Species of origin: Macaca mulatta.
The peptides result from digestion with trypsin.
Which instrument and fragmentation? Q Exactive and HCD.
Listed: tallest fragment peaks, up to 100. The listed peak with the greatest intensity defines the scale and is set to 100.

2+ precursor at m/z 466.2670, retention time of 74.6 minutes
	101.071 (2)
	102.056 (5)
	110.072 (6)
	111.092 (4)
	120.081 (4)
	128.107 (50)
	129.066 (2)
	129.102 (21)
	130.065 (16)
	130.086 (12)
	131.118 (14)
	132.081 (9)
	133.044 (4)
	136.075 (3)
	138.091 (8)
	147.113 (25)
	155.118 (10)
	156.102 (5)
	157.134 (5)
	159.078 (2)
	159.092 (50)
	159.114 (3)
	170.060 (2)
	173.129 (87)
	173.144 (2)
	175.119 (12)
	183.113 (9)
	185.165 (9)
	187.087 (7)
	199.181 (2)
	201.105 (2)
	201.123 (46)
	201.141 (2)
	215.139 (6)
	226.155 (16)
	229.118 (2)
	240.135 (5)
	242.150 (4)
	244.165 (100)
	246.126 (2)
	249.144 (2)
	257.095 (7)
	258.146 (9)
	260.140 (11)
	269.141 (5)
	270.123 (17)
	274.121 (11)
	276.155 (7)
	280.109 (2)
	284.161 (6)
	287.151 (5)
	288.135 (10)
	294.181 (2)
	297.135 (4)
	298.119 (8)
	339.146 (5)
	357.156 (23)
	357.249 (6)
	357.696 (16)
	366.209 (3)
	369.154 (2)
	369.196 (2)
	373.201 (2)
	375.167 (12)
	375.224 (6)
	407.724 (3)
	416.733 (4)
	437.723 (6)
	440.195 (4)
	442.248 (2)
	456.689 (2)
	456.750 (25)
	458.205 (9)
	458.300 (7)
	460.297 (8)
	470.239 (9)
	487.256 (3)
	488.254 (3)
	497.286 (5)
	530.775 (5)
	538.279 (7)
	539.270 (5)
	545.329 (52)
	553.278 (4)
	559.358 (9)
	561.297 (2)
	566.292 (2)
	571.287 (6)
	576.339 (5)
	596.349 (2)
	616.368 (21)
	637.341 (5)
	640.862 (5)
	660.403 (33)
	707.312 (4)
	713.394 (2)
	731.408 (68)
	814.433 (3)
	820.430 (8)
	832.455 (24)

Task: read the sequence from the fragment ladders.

The precursor at m/z 466.2670, charge 2+, has a neutral mass of 930.519 Da.

y ladder as read from the C-terminus, with water plus a proton (19.018) as the base:
y1 147.113: +128.095 = K
y2 244.165: +97.052 = P
y3 357.249: +113.084 = L/I
y4 458.300: +101.051 = T
y5 545.329: +87.029 = S
y6 731.408: +186.079 = W
y7 832.455: +101.047 = T
Interval from the last y ion to the full peptide (MH+): 99.07 = V

The match is VTWSTIPK (calculated mass 930.517 Da). The steps do not tell L from I, so the letters chosen there are not shown by the ladders.

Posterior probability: 0.99
Peak labels: [(129.10, "y1-H2O"), (130.09, "y1-NH3"), (147.11, "y1"), (159.09, "imm W"), (173.13, "a2"), (183.11, "b2-H2O"), (201.12, "b2"), (215.14, "TI internal"), (226.16, "y2-H2O"), (244.17, "y2"), (260.14, "TW-CO internal"), (270.12, "TW-H2O internal"), (274.12, "WS internal"), (288.14, "TW internal"), (357.16, "TWS-H2O internal"), (357.25, "y3"), (357.70, "y6-NH3^2"), (366.21, "y6^2"), (369.20, "b3-H2O"), (375.17, "TWS internal"), (407.72, "y7-H2O^2"), (416.73, "y7^2"), (458.30, "y4"), (488.25, "WSTI internal"), (545.33, "y5"), (713.39, "y6-H2O"), (731.41, "y6"), (832.46, "y7")]